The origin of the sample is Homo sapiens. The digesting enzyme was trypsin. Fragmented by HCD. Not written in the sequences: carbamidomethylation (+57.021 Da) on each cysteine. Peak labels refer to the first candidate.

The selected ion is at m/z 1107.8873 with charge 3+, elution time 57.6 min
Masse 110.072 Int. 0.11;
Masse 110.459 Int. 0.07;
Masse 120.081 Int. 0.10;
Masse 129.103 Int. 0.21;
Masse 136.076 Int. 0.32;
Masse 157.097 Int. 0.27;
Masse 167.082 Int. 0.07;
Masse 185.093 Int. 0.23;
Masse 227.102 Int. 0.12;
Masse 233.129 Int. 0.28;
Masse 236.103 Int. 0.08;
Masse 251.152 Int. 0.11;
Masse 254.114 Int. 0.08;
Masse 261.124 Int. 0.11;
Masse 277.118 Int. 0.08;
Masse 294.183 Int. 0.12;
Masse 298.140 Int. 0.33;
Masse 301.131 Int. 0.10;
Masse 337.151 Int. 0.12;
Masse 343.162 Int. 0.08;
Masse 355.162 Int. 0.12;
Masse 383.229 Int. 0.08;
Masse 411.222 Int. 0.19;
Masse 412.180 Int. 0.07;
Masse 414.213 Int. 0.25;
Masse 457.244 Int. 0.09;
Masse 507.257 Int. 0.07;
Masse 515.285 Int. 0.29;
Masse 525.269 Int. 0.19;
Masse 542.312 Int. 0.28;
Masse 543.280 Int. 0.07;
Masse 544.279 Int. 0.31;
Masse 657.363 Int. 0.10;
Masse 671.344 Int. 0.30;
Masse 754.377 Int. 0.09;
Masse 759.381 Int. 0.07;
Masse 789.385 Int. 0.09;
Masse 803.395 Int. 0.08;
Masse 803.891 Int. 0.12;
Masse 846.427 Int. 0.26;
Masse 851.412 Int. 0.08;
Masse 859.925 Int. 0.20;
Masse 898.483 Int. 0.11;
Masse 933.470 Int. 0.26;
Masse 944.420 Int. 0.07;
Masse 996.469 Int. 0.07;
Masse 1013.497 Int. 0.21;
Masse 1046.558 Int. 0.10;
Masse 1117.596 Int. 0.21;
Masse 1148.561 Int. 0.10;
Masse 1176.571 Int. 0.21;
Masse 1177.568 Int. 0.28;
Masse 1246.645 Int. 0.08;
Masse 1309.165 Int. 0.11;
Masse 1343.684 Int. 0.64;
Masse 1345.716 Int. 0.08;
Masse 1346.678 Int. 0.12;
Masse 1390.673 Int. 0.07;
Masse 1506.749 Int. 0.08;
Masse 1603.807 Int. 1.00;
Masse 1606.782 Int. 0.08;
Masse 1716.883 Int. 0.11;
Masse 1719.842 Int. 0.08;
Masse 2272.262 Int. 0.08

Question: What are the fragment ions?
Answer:
294.18  y2 +FK
457.24  y3 +Y
544.28  y4 +S
657.36  y5 +I
933.47  y7 +FE
1046.56  y8 +I
1117.60  y9 +A
1246.65  y10 +E
1343.68  y11 +P
1506.75  y12 +Y
1603.81  y13 +P
1716.88  y14 +L
185.09  b2 +SP
543.28  b6
803.40  b14^2
859.93  b15^2 +L
129.10  y1-H2O
167.08  b2-H2O
254.11  b3-H2O
355.16  b4-H2O
412.18  b5-H2O
525.27  b6-H2O
851.41  b15-NH3^2
157.10  a2
515.29  a6
227.10  int(PE)
233.13  int(PY-CO)
251.15  int(HL)
261.12  int(PY)
277.12  int(FE)
298.14  int(PEA)
301.13  int(YH)
343.16  int(DNL)
411.22  int(PEAI)
414.21  int(YHL)
542.31  int(KYHL)
671.34  int(PYPEAI)
110.07  imm H
120.08  imm F
136.08  imm Y
803.89  b14^2 iso1

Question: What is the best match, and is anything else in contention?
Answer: SPSTGLYDNLEKYHLPYPEAIFEISYFK, confident, 99%

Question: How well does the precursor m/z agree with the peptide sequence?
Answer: Since the calculated m/z is 1107.8833, the error works out to +3.6 ppm.